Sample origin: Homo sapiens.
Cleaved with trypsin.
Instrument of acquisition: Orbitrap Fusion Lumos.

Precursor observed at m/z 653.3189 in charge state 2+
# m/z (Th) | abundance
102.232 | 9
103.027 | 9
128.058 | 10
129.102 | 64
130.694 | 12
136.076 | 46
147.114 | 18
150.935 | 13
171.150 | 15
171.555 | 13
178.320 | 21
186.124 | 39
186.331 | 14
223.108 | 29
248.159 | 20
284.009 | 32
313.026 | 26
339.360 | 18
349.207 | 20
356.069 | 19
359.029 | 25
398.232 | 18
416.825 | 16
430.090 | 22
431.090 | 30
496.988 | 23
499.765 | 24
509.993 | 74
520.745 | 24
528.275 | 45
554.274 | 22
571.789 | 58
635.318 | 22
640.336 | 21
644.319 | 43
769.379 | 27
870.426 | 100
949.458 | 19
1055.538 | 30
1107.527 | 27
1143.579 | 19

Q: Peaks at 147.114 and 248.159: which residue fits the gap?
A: Here the gap is 101.045, a match for threonine (T) with its residue mass of 101.048.

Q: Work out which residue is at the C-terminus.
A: The residue is lysine (K).

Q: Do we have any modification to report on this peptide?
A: Nope.

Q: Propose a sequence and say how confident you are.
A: YSGKTEYQTTK, probability 99%

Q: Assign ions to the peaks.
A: y(1)+ 147.114 | y(2)+ 248.159 | y(3)+ 349.207 | y(5)+ 640.336 | y(6)+ 769.379 | y(7)+ 870.426 | y(8)++ 499.765 | y(9)+ 1055.538 | y(9)++ 528.275 | y(10)++ 571.789 | y(1)-H2O+ 129.102 | b(9)-H2O++ 520.745 | a(2)+ 223.108 | p-H2O++ 644.319 | int(GK) 186.124 | imm(Y) 136.076

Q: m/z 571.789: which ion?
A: Ion: y(10)++. m/z: 571.789. Corresponds to the last 10 residues (SGKTEYQTTK), charge 2+.

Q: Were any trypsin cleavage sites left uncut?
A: Number missed: 1, directly after K4.

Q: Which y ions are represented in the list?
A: y1, y2, y3, y5, y6, y7, y8, y9 and y10.